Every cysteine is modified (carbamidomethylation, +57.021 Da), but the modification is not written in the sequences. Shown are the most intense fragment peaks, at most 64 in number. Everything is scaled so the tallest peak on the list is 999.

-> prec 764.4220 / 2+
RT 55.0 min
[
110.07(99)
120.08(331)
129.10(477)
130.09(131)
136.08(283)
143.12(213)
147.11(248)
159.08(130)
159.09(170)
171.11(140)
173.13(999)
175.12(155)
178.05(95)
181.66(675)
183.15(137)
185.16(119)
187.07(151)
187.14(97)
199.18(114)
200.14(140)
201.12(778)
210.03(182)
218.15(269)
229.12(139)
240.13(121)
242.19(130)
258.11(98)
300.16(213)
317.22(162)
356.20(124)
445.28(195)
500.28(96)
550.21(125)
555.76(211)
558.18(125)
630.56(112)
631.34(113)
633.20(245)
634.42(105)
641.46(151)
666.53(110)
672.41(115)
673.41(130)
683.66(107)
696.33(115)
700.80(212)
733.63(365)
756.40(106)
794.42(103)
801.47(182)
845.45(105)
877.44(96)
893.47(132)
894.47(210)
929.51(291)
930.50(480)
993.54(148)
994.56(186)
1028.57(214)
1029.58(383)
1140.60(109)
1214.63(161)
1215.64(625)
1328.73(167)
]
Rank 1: SLLGEVEQNLQVAK [99%]
Elemental formula: C66H114N18O23; Mass error: -0.6 ppm; Organism: Mus musculus; Observed mass: 1526.829 Da; Residues the ladder does not order: S1-L2, G4-E5, E7-Q8, N9-L10
Peak assignments: 129.10 is y1-H2O, 130.09 is y1-NH3, 147.11 is y1, 173.13 is a2, 200.14 is y2-H2O, 201.12 is b2, 218.15 is y2, 300.16 is LGE internal, 317.22 is y3, 356.20 is QNL internal, 445.28 is y4, 500.28 is b5, 672.41 is y6, 929.51 is y8, 1028.57 is y9, 1140.60 is y10-NH3, 1214.63 is y11

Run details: Derived from Mus musculus. Recorded for this sample: material: keratinocytes; genotype: Cre-inducible TurboID-MAP3K1 transgenic. Protein cleavage by trypsin. Mass spectrometer: Orbitrap Eclipse. Fragmentation method: HCD.